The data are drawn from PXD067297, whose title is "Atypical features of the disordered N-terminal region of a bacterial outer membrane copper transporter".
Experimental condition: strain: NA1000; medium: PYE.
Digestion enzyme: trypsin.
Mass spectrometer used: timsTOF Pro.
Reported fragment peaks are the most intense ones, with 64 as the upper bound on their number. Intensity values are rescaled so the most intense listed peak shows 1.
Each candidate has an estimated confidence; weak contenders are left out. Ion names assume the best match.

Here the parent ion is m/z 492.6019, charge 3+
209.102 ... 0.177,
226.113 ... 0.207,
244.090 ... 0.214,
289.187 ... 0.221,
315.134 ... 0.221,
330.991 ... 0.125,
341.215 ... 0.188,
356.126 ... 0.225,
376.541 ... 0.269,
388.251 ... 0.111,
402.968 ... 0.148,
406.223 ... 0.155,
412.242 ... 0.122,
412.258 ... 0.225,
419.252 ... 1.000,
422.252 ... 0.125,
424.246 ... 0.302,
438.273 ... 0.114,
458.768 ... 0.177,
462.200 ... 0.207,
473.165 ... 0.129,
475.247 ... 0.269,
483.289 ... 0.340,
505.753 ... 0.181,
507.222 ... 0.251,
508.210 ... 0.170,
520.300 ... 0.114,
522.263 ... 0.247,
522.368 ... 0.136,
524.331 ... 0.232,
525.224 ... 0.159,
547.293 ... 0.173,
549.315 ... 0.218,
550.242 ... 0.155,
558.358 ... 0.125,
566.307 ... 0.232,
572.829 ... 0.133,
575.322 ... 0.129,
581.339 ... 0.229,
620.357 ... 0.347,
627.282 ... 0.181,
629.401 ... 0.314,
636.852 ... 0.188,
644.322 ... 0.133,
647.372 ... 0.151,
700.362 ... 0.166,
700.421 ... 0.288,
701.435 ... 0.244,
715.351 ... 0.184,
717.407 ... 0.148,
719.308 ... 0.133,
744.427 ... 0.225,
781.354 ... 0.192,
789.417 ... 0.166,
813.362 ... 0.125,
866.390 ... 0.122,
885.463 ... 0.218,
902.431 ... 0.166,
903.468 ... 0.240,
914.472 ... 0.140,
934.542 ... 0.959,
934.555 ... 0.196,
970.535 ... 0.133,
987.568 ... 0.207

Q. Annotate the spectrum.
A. 289.19: y3 | 388.25: y4 | 558.36: y6 | 629.40: y7 | 419.25: y9++ | 934.54: y10 | 581.34: y12++ | 315.13: b3 | 572.83: y12-NH3++ | 636.85: y13-H2O++ | 525.22: b5-NH3 | 341.22: int. AGLV

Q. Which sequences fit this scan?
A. GQENIPHAAGLVAAK 99%

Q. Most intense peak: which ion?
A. m/z 419.252, ion y9++, the last 9 residues (HAAGLVAAK), charge 2+.

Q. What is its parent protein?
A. 1-acyl-sn-glycerol-3-phosphate acyltransferase (CCNA_02302, A0A0H3CA30), residues 62 to 76.

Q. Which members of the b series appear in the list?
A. b3.